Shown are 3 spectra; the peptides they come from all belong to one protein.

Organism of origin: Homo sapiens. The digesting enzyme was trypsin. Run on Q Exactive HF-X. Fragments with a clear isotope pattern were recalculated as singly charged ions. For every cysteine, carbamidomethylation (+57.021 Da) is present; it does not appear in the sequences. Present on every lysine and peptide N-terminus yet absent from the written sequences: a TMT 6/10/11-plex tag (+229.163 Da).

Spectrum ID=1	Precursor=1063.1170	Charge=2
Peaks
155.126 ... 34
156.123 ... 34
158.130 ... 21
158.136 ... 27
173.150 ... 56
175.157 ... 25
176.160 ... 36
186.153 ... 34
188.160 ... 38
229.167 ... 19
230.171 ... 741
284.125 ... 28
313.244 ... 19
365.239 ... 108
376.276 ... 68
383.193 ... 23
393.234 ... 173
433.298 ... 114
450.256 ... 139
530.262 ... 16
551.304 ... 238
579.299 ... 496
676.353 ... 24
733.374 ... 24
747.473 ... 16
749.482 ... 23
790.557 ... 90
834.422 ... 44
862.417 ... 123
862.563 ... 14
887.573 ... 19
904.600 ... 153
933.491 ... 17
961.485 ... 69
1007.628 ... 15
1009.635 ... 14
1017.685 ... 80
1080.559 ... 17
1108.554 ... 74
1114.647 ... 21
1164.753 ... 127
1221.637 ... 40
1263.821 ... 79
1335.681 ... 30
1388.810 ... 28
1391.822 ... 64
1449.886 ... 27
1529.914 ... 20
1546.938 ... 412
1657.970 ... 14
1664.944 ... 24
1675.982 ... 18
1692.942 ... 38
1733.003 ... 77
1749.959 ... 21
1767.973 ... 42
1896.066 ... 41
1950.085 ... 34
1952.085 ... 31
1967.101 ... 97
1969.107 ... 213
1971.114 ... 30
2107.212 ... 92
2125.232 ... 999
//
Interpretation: YGEPGEVFINKGK 99%
Annotated peaks:
- tag ion, 230.171
- int. GEP, 284.125
- a(1), 365.239
- y(1), 376.276
- int. PGEV, 383.193
- b(1), 393.234
- y(2), 433.298
- b(2), 450.256
- int. PGEVF, 530.262
- a(3), 551.304
- b(3), 579.299
- b(4), 676.353
- b(5), 733.374
- y(3), 790.557
- a(6), 834.422
- b(6), 862.417
- y(4)-17, 887.573
- y(4), 904.600
- a(7), 933.491
- b(7), 961.485
- y(5), 1017.685
- a(8), 1080.559
- b(8), 1108.554
- y(6), 1164.753
- b(9), 1221.637
- y(7), 1263.821
- b(10), 1335.681
- y(9), 1449.886
- y(10)-17, 1529.914
- y(10), 1546.938
- y(11)-18, 1657.970
- a(11), 1664.944
- y(11), 1675.982
- b(11), 1692.942
- y(12), 1733.003
- b(12), 1749.959
- p, 2125.232

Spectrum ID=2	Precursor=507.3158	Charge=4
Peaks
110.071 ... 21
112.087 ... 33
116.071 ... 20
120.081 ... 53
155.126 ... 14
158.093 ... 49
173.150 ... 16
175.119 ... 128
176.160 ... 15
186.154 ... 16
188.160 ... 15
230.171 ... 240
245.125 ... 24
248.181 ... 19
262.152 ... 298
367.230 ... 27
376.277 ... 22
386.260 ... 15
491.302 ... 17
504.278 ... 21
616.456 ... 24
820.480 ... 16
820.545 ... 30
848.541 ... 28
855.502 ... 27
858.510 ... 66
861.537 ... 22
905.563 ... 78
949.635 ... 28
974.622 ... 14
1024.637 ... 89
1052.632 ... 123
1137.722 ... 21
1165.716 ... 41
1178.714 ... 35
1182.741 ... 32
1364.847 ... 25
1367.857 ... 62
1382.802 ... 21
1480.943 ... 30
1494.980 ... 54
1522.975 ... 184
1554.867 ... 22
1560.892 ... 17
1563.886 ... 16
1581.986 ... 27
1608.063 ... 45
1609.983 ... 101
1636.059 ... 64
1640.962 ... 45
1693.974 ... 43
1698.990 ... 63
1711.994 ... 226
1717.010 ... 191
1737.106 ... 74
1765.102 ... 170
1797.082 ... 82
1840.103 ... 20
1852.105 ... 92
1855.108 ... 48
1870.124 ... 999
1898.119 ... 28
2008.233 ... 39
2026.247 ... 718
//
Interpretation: GKGFGFIKLESR 99%
Annotated peaks:
- immonium R-17, 112.087
- immonium F, 120.081
- y(1)-17, 158.093
- y(1), 175.119
- tag ion, 230.171
- y(2)-17, 245.125
- y(2), 262.152
- y(4), 504.278
- a(2), 616.456
- a(4), 820.545
- b(4), 848.541
- y(5), 861.537
- b(5), 905.563
- y(6), 974.622
- a(6), 1024.637
- b(6), 1052.632
- a(7), 1137.722
- b(7), 1165.716
- y(8), 1178.714
- y(10), 1382.802
- a(8), 1494.980
- b(8), 1522.975
- a(9), 1608.063
- b(9), 1636.059
- a(10), 1737.106
- b(10), 1765.102
- p, 2026.247

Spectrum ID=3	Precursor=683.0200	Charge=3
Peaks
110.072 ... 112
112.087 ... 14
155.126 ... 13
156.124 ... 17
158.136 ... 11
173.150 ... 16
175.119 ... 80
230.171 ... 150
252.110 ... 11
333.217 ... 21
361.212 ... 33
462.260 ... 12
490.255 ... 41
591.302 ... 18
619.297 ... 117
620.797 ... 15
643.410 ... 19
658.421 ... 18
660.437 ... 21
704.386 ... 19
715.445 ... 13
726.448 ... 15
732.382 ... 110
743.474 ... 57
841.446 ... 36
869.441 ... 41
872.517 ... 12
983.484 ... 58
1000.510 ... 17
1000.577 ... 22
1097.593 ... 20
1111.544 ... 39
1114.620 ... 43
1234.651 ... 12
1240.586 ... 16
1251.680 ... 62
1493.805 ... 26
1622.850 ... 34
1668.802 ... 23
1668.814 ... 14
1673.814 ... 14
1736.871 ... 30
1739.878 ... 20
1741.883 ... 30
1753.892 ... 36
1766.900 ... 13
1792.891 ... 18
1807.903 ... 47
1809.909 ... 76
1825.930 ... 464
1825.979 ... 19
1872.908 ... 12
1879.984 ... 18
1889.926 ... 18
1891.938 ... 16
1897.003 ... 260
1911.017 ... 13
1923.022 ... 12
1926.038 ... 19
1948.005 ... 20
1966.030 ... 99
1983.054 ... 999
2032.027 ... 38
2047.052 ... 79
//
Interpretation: MEELHNQEM[Oxidation]QKR 99%
Annotated peaks:
- immonium H, 110.072
- immonium R-17, 112.087
- y(1), 175.119
- tag ion, 230.171
- a(1), 333.217
- b(1), 361.212
- a(2), 462.260
- b(2), 490.255
- a(3), 591.302
- b(3), 619.297
- b(8)^2+, 620.797
- y(3)-17, 643.410
- y(3), 660.437
- a(4), 704.386
- b(4), 732.382
- y(4)-64, 743.474
- a(5), 841.446
- b(5), 869.441
- y(5)-64, 872.517
- b(6), 983.484
- y(6)-64, 1000.577
- b(7), 1111.544
- y(7)-64, 1114.620
- b(8), 1240.586
- y(8)-64, 1251.680
- y(10)-64, 1493.805
- y(11)-64, 1622.850
- p, 2047.052

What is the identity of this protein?
Splicing factor, proline- and glutamine-rich (SFPQ, P23246).

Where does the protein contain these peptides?
YGEPGEVFINKGK (320-332), GKGFGFIKLESR (331-342), MEELHNQEMQKR (549-560).

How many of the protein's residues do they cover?
5% (35 of 707 residues).